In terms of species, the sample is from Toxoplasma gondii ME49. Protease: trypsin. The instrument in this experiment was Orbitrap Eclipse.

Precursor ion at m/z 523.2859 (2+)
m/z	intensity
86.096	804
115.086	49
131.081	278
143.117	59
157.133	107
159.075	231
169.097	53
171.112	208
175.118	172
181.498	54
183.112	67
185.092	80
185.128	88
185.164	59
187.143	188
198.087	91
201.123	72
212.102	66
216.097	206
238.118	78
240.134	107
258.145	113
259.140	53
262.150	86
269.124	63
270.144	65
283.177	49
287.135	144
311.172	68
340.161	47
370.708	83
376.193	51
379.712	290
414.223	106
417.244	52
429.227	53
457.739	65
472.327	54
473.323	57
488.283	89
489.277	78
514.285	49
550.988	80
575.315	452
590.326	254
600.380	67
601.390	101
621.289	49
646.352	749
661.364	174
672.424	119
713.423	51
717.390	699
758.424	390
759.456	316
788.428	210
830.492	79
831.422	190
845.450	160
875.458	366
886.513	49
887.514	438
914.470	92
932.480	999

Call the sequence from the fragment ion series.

Precursor m/z = 523.2859, charge = 2+, neutral mass = 1044.557 Da.

Take water plus a proton (19.018) as the start and read the y series from the C-terminus:
y1 175.118: +156.100 = R
y3 417.244: +242.126 = a gap that could be E + L/I, or K + N
y4 488.283: +71.039 = A
y5 575.315: +87.032 = S
y6 646.352: +71.037 = A
y7 717.390: +71.038 = A
y8 788.428: +71.038 = A
y9 875.458: +87.030 = S
y10 932.480: +57.022 = G
Whole peptide (MH+) minus the last y ion: 113.08 = L/I

Reading from the N-terminal end, the b series starts at a proton (1.007):
b2 171.112: +170.105 = a gap that could be A + V, or G + L/I
b3 258.145: +87.033 = S

Together the steps give LGSAAASA(242.126 Da)R, with each open stretch written as its mass. Leu and Ile weigh the same, so both are written L.

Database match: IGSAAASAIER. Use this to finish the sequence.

- IE: calculated 242.127, observed 242.126
Its calculated mass is 1044.556 Da, and the precursor gives 1044.557.

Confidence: near certain, 99%
Ion assignments:
86.096 imm(L/I)
131.081 int(SA-CO)
143.117 a2
157.133 int(AI-CO)
159.075 int(SA)
171.112 b2
175.118 y1
185.128 int(AI)
198.087 int(GSA-H2O)
216.097 int(GSA)
240.134 b3-H2O
258.145 b3
287.135 y2-NH3
311.172 b4-H2O
417.244 y3
429.227 y9-H2O++
457.739 y10-H2O++
488.283 y4
514.285 p-H2O++
575.315 y5
646.352 y6
717.390 y7
788.428 y8
875.458 y9
914.470 y10-H2O
932.480 y10
Probably co-isolated: LSSPATLNSR, 2+, precursor 523.29. Ions: b2 201.123, y2 262.150, y3 376.193, y4 489.277, y5 590.326, y6 661.364, y8 845.450